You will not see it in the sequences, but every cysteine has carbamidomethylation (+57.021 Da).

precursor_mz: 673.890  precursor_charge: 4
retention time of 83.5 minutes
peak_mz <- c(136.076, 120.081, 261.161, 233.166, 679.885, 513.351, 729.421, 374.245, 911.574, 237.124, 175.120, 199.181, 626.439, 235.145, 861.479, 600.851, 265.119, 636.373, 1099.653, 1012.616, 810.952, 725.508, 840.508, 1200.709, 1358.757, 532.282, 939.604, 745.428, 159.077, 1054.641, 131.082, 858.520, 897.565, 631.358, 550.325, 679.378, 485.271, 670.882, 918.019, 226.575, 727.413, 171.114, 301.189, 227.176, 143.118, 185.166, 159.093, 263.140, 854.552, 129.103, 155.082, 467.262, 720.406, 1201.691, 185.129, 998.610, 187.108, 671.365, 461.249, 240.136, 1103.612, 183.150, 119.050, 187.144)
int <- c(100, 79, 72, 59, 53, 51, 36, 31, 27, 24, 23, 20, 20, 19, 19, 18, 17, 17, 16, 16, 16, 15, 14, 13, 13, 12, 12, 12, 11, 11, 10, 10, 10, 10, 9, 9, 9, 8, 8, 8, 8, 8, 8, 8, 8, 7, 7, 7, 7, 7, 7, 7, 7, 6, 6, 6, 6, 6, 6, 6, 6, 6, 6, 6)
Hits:
* FLILGGGSLLTYVSATSTGEVLPIKR | 99%
Theoretical neutral mass: 2691.5211 Da
Intensity explained: 85%
Measured neutral mass: 2691.531 Da
Fragment annotation: 120.081 is Imm-F; 131.082 is internal-SA-CO; 136.076 is Imm-Y; 143.118 is internal-LG-CO; 159.077 is internal-SA; 171.114 is internal-LG; 175.120 is y1; 187.108 is internal-VS; 199.181 is internal-LI-CO; 227.176 is internal-LI; 233.166 is a2; 235.145 is internal-YV-CO; 237.124 is internal-TY-CO; 261.161 is b2; 263.140 is internal-YV; 265.119 is internal-TY; 374.245 is b3; 513.351 is y4; 550.325 is y10²⁺; 600.851 is y11²⁺; 626.439 is y5; 636.373 is y12²⁺; 670.882 is y13-H2O²⁺; 671.365 is y13-NH3²⁺; 679.885 is y13²⁺; 720.406 is y14-H2O²⁺; 725.508 is y6; 727.413 is b8-H2O; 729.421 is y14²⁺; 745.428 is b8; 810.952 is y15²⁺; 840.508 is b9-H2O; 854.552 is y7; 858.520 is b9; 861.479 is y16²⁺; 911.574 is y8; 918.019 is y17²⁺; 1012.616 is y9; 1054.641 is b11-H2O; 1099.653 is y10; 1103.612 is y22²⁺; 1200.709 is y11; 1358.757 is y13

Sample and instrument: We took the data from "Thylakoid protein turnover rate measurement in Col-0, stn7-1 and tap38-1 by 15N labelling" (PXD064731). Species: Arabidopsis thaliana. Sample details: strain: Col-0; genotype: wild type; treatment: 15N metabolic labelling. Proteolysis was carried out with trypsin. Spectra were recorded on Orbitrap Exploris 240 using HCD fragmentation.